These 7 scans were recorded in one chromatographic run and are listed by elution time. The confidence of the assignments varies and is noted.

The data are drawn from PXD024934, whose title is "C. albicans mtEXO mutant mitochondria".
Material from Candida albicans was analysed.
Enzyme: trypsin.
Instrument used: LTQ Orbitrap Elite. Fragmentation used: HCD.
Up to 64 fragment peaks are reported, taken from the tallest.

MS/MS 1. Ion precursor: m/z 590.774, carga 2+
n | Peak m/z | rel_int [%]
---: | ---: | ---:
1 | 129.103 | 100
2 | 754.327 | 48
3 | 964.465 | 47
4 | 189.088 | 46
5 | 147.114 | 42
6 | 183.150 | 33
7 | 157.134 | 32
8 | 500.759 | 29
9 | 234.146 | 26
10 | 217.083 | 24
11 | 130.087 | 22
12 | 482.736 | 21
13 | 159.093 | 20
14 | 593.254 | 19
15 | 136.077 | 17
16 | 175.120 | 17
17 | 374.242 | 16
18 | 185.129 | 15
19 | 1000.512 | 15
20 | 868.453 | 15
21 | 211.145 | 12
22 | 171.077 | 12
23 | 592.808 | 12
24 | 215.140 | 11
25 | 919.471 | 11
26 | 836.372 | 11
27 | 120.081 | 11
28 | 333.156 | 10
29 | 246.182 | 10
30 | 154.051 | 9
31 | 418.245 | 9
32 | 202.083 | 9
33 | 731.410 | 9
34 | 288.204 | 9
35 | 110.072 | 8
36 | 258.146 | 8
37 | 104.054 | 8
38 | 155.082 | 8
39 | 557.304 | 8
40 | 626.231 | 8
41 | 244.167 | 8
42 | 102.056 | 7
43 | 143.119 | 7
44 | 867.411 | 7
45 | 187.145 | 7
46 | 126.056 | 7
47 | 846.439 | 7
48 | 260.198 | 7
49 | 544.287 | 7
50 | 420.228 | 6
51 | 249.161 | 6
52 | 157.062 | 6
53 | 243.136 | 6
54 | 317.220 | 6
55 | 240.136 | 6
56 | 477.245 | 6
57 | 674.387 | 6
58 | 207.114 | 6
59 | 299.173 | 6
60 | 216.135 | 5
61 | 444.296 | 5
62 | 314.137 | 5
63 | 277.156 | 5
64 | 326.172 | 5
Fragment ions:
| m/z | ion |
|---|---|
| 147.114 | y1+ +K |
| 754.327 | y6+ |
| 867.411 | y7+ +L |
| 964.465 | y8+ +P |
| 482.736 | y8++ |
| 217.083 | b2+ +SE |
| 314.137 | b3+ +P |
| 129.103 | y1-H2O+ |
| 130.087 | y1-NH3+ |
| 258.146 | y2-H2O+ |
| 189.088 | a2+ |
| 102.056 | E immonium |
Possible sequences:
#1 SEPLPTEEEK with a sodium ion in place of a proton (+21.982 Da); the site is not settled (confidence 40%)
#2 something else (confidence 60%)

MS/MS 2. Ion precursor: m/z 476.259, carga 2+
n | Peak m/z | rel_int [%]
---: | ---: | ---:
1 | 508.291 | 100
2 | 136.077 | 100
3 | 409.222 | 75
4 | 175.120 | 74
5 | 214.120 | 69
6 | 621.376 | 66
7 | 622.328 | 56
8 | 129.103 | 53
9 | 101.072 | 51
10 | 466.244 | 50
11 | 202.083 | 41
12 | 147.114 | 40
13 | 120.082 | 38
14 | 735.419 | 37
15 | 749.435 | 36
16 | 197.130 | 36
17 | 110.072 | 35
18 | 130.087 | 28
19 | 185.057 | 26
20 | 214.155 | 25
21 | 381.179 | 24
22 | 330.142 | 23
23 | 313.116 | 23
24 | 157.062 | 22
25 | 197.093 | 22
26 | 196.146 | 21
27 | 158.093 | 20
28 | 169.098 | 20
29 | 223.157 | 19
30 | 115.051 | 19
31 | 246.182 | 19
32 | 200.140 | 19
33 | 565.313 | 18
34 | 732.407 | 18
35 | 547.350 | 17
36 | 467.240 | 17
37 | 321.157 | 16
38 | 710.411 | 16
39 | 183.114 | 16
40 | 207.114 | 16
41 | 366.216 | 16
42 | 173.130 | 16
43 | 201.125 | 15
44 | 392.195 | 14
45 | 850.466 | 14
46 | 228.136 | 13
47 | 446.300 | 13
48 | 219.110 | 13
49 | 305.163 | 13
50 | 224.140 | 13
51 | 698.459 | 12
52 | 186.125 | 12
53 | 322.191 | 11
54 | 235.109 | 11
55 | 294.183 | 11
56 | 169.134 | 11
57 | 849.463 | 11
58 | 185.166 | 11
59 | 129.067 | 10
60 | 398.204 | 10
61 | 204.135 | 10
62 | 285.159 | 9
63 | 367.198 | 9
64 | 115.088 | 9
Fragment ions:
| m/z | ion |
|---|---|
| 175.120 | y1+ +R |
| 322.191 | y2+ +F |
| 409.222 | y3+ +S |
| 508.291 | y4+ +V |
| 621.376 | y5+ +L |
| 749.435 | y6+ +Q |
| 202.083 | b2+ +SN |
| 330.142 | b3+ +Q |
| 158.093 | y1-NH3+ |
| 305.163 | y2-NH3+ |
| 392.195 | y3-NH3+ |
| 732.407 | y6-NH3+ |
| 366.216 | y6-H2O++ |
| 185.057 | b2-NH3+ |
| 313.116 | b3-NH3+ |
| 101.072 | Q immonium |
| 120.082 | F immonium |
Possible sequences:
#1 SNQLVSFR via the M+1 peak (confidence 99%)
Formula: C41H67N13O13
Bonds covered: 6 of 7
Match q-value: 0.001
Residues whose order the peaks leave open: S1-N2

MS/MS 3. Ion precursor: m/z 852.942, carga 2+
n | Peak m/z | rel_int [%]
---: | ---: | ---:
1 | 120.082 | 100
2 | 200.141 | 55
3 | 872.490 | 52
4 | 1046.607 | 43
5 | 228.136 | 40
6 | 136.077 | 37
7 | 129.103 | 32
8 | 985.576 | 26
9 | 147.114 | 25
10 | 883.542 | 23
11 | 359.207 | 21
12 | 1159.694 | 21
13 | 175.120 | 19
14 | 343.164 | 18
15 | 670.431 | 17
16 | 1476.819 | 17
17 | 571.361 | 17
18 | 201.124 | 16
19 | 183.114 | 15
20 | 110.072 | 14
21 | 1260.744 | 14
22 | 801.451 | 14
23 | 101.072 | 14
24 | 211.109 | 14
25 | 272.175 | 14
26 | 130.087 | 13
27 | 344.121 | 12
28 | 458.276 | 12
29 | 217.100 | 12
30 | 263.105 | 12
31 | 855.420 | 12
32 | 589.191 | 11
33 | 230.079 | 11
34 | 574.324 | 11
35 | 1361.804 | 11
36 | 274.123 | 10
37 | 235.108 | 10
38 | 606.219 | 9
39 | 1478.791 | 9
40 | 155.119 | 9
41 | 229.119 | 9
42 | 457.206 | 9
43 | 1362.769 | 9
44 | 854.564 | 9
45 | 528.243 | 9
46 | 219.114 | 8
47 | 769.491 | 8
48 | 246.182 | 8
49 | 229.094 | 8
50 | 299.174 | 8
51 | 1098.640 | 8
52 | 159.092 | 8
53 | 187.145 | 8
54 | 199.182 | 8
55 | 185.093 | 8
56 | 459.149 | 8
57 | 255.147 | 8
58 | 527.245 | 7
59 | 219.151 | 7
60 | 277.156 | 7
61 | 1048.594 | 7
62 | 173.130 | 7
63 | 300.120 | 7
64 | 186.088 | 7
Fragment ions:
| m/z | ion |
|---|---|
| 147.114 | y1+ +K |
| 246.182 | y2+ +V |
| 574.324 | y5+ +NDV |
| 801.451 | y7+ +NI |
| 872.490 | y8+ +A |
| 985.576 | y9+ +I |
| 263.105 | b2+ +FD |
| 606.219 | b5+ +NND |
| 129.103 | y1-H2O+ |
| 130.087 | y1-NH3+ |
| 589.191 | b5-NH3+ |
| 235.108 | a2+ |
| 299.174 | internal IAN |
| 343.164 | internal NDL |
| 344.121 | internal DNN |
| 457.206 | internal NNDL |
| 459.149 | internal DNND |
| 120.082 | F immonium |
Possible sequences:
#1 FDNNDLIANINDVVK via the M+1 peak (confidence 99%)
Formula: C74H118N20O26
Bonds covered: 8 of 14
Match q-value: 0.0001
Residues whose order the peaks leave open: F1-D2, N3-D5, N9-I10, N11-V13

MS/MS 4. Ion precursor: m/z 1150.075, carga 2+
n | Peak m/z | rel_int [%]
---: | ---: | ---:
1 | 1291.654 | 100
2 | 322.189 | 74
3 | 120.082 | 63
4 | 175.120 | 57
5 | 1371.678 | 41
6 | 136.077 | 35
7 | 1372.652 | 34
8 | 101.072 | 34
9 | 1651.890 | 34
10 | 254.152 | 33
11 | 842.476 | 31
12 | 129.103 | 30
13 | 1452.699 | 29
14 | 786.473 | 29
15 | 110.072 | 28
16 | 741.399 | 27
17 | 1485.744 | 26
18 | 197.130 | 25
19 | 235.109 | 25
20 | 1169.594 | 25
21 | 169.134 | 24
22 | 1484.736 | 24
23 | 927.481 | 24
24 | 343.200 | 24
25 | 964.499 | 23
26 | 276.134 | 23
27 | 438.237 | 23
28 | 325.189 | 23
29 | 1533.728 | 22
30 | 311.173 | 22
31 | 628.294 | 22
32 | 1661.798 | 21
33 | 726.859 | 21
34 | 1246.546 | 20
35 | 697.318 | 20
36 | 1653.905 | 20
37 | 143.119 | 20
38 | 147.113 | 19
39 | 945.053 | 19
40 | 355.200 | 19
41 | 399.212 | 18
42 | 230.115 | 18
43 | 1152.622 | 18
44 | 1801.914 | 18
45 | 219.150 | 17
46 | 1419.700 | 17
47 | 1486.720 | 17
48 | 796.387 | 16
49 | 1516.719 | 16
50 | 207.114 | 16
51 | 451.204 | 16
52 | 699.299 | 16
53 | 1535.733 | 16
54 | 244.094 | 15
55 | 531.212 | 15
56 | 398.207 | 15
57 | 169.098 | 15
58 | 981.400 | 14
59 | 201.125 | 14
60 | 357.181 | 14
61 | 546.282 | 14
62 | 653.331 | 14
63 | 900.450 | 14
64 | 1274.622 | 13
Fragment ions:
| m/z | ion |
|---|---|
| 175.120 | y1+ +R |
| 399.212 | y3+ +SH |
| 546.282 | y4+ +F |
| 964.499 | y8+ |
| 1291.654 | y11+ +PTE |
| 1419.700 | y12+ +Q |
| 1533.728 | y13+ +N |
| 1661.798 | y14+ +Q |
| 343.200 | b3+ +ITQ |
| 1274.622 | y11-NH3+ |
| 1516.719 | y13-NH3+ |
| 197.130 | b2-H2O+ |
| 325.189 | b3-H2O+ |
| 101.072 | Q immonium |
| 110.072 | H immonium |
| 120.082 | F immonium |
Possible sequences:
#1 ITQFFQNQPTEGFTLFSHR via the M+1 peak (confidence 99%)
Formula: C106H152N28O30
Bonds covered: 9 of 18
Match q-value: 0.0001
Residues whose order the peaks leave open: I1-Q3, P9-E11, G12-L15, S17-H18

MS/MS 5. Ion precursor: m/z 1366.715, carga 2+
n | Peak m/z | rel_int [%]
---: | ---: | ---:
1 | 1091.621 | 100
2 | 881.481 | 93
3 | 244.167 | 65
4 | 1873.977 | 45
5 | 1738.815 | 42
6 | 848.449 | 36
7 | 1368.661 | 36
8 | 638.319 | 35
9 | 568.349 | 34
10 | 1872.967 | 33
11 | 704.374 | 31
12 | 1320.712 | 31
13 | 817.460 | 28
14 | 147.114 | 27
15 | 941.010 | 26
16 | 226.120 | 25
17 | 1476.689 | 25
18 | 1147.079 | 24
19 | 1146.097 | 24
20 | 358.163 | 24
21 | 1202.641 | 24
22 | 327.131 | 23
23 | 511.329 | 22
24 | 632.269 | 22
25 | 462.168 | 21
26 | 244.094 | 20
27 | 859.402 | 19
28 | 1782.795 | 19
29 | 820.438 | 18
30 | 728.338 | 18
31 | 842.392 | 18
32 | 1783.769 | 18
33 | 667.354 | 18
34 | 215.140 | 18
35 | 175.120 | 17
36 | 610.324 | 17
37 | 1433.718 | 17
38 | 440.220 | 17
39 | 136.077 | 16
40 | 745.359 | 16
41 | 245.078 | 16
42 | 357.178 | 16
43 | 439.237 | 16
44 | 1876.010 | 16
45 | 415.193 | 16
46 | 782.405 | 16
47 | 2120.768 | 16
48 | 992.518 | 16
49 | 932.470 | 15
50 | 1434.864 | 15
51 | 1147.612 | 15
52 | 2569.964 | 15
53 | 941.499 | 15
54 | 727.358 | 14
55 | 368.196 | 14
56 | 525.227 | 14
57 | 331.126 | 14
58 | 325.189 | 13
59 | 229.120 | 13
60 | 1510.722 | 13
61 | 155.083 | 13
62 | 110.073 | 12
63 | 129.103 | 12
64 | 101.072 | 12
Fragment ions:
| m/z | ion |
|---|---|
| 147.114 | y1+ +K |
| 244.167 | y2+ +P |
| 511.329 | y5+ +PGI |
| 568.349 | y6+ +G |
| 881.481 | y9+ +PSE |
| 1091.621 | y11+ +PL |
| 1320.712 | y13+ +TQ |
| 462.168 | b4+ |
| 632.269 | b6+ +LG |
| 745.359 | b7+ +L |
| 859.402 | b8+ +N |
| 129.103 | y1-H2O+ |
| 1202.641 | y12-NH3+ |
| 727.358 | b7-H2O+ |
| 728.338 | b7-NH3+ |
| 842.392 | b8-NH3+ |
| 325.189 | internal LNP |
| 327.131 | internal PND |
| 331.126 | internal SQD |
| 357.178 | internal QDL |
| 440.220 | internal PNDL |
| 101.072 | Q immonium |
Possible sequences:
#1 MSQDLGLNPNDLITQPLPSEGPGIPK via the M+1 peak (confidence 50%)
#2 MSQDLGLNPN[+0.9840]DLITQPLPSEGPGIPK (confidence 35%)
A deamidated peptide is hard to tell from a heavier isotope of the unmodified one.

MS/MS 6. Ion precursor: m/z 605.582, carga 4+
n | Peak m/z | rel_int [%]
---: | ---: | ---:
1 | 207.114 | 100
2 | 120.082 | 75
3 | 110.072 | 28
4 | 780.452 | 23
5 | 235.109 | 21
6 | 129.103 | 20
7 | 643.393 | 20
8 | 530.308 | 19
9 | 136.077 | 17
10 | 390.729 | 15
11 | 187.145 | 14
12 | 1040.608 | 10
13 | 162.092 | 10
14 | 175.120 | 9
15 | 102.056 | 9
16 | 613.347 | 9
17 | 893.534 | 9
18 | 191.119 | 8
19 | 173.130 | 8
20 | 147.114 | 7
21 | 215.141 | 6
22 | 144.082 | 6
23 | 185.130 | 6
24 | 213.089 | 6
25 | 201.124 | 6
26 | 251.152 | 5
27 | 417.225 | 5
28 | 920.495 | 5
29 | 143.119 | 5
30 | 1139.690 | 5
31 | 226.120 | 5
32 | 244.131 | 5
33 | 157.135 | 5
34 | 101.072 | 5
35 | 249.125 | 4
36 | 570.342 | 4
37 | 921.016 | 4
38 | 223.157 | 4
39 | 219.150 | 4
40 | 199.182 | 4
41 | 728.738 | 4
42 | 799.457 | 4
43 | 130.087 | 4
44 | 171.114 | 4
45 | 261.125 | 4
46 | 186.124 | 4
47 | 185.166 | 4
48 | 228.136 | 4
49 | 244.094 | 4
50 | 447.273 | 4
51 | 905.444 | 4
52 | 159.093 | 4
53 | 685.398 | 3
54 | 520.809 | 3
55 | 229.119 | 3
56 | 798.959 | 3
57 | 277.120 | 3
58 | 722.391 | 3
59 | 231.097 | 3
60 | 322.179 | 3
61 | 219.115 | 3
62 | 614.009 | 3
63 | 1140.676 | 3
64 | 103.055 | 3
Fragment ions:
| m/z | ion |
|---|---|
| 175.120 | y1+ +R |
| 417.225 | y3+ +NQ |
| 530.308 | y4+ +L |
| 643.393 | y5+ +I |
| 780.452 | y6+ +H |
| 390.729 | y6++ |
| 893.534 | y7+ +L |
| 447.273 | y7++ |
| 1040.608 | y8+ +F |
| 520.809 | y8++ |
| 1139.690 | y9+ +V |
| 570.342 | y9++ |
| 798.959 | y13++ |
| 614.009 | y15+++ +DK |
| 685.398 | y17+++ +TI |
| 235.109 | b2+ +SF |
| 207.114 | a2+ |
| 187.145 | internal TI-CO |
| 201.124 | internal ID-CO |
| 213.089 | internal ET-H2O |
| 215.141 | internal TI |
| 223.157 | internal LH-CO |
| 228.136 | internal LN |
| 229.119 | internal ID |
| 231.097 | internal ET |
| 244.094 | internal DQ |
| 244.131 | internal DK |
| 249.125 | internal FE-CO |
| 251.152 | internal LH |
| 277.120 | internal FE |
| 101.072 | Q immonium |
| 102.056 | E immonium |
| 110.072 | H immonium |
| 120.082 | F immonium |
| 799.457 | y13++ isotope |
Possible sequences:
#1 SFETIDKDQTLVFLHILNQR via the M+2 peak (confidence 98%)
Formula: C109H173N29O33
Bonds covered: 12 of 19
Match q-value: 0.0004
Residues whose order the peaks leave open: S1-F2, T4-I5, D6-K7, D8-L11, N18-Q19

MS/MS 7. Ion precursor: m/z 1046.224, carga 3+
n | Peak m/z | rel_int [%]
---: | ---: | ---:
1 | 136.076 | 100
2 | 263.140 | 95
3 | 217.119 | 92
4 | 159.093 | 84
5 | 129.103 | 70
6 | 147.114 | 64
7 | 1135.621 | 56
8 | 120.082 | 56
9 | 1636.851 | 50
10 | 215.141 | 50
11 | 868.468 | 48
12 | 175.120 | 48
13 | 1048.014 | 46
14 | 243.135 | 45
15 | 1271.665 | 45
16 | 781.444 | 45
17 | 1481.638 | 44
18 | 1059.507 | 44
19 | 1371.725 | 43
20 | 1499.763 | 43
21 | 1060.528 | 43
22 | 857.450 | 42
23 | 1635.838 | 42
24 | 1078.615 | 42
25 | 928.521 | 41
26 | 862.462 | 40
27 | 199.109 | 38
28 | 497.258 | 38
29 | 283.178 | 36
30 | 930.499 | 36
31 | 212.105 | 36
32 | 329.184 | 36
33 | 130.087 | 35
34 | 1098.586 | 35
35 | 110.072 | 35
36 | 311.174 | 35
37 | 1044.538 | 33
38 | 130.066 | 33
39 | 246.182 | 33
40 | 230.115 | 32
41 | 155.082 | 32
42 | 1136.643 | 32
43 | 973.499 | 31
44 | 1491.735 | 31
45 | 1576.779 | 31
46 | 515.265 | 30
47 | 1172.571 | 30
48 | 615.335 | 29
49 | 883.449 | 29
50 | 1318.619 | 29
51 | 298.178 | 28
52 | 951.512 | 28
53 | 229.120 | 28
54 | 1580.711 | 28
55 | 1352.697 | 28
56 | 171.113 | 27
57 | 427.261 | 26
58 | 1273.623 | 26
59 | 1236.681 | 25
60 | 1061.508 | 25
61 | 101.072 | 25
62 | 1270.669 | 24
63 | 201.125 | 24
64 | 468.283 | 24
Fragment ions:
| m/z | ion |
|---|---|
| 147.114 | y1+ +K |
| 246.182 | y2+ +V |
| 781.444 | y7+ |
| 868.468 | y8+ +S |
| 1078.615 | y10+ +PL |
| 1135.621 | y11+ +G |
| 1236.681 | y12+ +T |
| 1635.838 | y16+ |
| 857.450 | b7+ |
| 1059.507 | b9+ +SD |
| 1172.571 | b10+ +L |
| 1271.665 | b11+ +V |
| 1499.763 | b13+ +VE |
| 129.103 | y1-H2O+ |
| 130.087 | y1-NH3+ |
| 973.499 | y19-NH3++ |
| 1352.697 | b12-H2O+ |
| 298.178 | internal PLS |
| 136.076 | Y immonium |
| 159.093 | W immonium |
| 1636.851 | y16+ isotope |
Possible sequences:
#1 DKWNSLISDLVVEPTNSTGPLSGTTYIVK via the M+2 peak (confidence 85%)
#2 DKWNSLISDLVVEPTN[+0.9840]STGPLSGTTYIVK via the M+1 peak (confidence 5%)
A deamidated peptide is hard to tell from a heavier isotope of the unmodified one.
Formula: C140H224N34O47
Bonds covered: 12 of 28
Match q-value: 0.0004
Residues whose order the peaks leave open: D1-I7, S8-D9, V12-E13, P14-S17, P20-L21, G23-I27